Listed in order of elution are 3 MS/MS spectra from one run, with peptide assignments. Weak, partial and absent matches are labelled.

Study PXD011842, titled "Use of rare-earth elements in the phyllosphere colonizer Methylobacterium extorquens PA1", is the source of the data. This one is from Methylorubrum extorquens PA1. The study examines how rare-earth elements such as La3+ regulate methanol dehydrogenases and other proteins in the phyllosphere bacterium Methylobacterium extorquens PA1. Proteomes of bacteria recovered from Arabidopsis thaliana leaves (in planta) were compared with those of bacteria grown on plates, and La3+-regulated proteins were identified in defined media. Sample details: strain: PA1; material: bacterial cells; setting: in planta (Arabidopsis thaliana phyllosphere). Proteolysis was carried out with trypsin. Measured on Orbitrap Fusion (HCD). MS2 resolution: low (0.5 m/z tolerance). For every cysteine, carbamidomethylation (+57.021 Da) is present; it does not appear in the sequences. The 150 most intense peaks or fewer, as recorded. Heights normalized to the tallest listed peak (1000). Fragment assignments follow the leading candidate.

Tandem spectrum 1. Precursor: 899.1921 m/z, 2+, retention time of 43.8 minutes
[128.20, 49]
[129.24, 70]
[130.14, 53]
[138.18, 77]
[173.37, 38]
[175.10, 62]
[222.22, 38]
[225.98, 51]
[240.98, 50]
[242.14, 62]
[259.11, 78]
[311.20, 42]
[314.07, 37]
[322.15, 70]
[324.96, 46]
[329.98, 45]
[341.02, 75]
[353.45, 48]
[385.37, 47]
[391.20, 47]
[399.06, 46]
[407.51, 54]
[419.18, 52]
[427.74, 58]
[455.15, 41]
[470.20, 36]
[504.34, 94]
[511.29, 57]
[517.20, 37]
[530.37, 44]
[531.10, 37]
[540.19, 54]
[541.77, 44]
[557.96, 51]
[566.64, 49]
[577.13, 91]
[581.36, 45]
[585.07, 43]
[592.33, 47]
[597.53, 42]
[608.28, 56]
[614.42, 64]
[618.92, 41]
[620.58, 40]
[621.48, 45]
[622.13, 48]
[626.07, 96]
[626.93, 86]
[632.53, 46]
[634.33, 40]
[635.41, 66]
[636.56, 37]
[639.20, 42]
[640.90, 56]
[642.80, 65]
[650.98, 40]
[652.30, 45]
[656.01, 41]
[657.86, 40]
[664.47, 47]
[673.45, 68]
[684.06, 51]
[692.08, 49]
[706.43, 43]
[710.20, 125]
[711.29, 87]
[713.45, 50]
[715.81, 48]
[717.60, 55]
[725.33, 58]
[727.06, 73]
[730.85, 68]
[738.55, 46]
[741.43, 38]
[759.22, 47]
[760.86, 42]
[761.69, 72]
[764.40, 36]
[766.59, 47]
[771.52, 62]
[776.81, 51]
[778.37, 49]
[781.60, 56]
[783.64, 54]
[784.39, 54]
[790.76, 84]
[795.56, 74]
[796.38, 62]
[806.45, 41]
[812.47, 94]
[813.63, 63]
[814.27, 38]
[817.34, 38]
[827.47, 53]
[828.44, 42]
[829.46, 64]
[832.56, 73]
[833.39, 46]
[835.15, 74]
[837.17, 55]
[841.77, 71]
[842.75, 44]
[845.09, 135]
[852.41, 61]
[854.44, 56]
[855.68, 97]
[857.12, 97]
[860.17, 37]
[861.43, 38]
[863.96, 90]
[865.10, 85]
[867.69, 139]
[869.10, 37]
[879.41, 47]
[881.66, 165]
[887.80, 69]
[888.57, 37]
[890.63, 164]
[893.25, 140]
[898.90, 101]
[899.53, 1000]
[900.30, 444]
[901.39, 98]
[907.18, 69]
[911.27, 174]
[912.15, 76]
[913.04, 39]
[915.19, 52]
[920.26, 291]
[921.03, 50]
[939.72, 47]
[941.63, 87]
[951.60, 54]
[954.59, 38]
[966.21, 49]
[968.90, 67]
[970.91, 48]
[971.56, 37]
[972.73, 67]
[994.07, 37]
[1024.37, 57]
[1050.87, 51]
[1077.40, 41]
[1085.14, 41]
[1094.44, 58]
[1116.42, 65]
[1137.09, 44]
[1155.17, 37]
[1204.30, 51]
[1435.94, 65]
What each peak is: nothing assigned
Ranked matches: no peptide assigned

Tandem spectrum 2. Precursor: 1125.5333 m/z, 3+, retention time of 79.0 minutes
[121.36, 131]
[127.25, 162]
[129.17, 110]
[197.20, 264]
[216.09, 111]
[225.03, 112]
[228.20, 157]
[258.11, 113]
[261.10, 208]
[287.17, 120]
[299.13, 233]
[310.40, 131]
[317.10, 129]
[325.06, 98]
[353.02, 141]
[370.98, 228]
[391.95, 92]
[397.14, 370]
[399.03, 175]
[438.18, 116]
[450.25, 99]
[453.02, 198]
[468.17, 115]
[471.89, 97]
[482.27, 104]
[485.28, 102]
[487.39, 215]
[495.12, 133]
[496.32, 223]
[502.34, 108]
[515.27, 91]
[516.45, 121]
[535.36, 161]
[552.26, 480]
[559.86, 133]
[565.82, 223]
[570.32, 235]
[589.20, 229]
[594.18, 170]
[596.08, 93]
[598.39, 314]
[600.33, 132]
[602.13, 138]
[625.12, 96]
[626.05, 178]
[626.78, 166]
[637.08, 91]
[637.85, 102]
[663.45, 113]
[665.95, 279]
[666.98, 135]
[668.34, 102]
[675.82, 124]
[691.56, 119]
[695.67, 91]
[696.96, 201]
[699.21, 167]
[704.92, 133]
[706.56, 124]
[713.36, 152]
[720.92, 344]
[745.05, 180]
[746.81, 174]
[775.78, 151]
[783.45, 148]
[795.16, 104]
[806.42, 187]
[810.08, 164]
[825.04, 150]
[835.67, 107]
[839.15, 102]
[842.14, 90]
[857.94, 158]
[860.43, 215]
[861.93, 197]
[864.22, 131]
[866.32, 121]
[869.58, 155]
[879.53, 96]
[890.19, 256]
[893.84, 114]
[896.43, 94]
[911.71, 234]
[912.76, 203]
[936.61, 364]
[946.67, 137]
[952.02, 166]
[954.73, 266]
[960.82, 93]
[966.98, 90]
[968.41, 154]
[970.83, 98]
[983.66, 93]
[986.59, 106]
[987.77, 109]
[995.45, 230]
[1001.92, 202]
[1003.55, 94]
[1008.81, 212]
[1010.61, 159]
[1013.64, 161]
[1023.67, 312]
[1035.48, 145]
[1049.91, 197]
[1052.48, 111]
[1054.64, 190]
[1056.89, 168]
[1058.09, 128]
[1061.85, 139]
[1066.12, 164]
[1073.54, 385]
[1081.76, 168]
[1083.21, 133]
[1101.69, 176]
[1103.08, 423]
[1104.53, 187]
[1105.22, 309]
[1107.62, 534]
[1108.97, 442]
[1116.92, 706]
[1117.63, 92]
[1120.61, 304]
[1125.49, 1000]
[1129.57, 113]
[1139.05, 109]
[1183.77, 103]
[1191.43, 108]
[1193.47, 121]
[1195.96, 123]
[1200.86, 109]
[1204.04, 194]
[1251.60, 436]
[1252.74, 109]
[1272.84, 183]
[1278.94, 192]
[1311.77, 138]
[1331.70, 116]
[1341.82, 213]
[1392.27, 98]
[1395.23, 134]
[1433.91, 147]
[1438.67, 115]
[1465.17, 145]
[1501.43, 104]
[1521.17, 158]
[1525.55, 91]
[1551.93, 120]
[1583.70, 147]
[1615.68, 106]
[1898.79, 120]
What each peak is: nothing assigned
Ranked matches: no confident match

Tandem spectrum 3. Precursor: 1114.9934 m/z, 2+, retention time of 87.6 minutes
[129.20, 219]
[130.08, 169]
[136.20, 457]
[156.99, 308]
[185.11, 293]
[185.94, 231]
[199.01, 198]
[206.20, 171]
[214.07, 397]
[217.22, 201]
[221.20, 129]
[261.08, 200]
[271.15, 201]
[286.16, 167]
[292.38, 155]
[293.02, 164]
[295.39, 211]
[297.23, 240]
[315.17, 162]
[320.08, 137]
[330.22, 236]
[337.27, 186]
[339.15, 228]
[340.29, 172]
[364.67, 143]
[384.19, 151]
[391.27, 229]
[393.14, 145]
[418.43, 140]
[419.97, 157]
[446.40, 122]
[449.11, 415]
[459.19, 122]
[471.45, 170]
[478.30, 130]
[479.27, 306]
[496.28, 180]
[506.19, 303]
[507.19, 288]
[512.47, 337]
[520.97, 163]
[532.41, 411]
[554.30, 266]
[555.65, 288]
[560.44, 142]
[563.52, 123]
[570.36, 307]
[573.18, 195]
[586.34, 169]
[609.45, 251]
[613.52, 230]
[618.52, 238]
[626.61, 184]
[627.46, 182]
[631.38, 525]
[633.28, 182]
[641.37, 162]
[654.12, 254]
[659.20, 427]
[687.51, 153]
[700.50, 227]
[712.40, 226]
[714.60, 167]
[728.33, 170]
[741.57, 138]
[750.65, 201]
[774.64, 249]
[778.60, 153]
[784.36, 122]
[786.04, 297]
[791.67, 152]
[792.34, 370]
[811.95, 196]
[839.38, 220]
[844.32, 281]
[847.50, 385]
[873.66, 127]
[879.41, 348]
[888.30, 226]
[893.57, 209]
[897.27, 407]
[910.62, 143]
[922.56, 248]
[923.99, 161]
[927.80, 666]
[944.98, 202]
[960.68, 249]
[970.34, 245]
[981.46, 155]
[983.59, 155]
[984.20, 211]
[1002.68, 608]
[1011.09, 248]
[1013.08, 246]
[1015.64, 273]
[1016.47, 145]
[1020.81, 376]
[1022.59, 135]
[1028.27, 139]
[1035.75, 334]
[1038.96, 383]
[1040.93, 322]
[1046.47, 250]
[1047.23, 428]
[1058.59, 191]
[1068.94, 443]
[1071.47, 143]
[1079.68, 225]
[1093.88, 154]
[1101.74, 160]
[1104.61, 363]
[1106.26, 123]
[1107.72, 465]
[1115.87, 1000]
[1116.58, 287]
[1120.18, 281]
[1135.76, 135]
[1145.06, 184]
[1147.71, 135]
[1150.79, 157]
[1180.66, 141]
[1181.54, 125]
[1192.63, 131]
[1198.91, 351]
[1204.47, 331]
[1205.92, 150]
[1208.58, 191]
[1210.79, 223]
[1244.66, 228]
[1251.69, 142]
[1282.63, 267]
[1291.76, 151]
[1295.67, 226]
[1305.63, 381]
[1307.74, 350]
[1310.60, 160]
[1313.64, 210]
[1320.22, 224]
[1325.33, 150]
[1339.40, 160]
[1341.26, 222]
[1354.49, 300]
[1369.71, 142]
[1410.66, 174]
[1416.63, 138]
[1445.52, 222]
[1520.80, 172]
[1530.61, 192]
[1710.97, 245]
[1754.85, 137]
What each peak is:
295.39 y(2) +LY
687.51 y(6)
320.08 b(2) +RY
532.41 b(4) +PD
631.38 b(5) +V
778.60 b(6) +F
893.57 b(7) +D
1022.59 b(8) +E
910.62 b(17) 2+
1369.71 b(12)-NH3
129.20 a(1)
1106.26 p-H2O 2+
136.20 immonium Y
Ranked matches:
1. RYPDVFDEGYGSGVGYGDLY [low, 55%]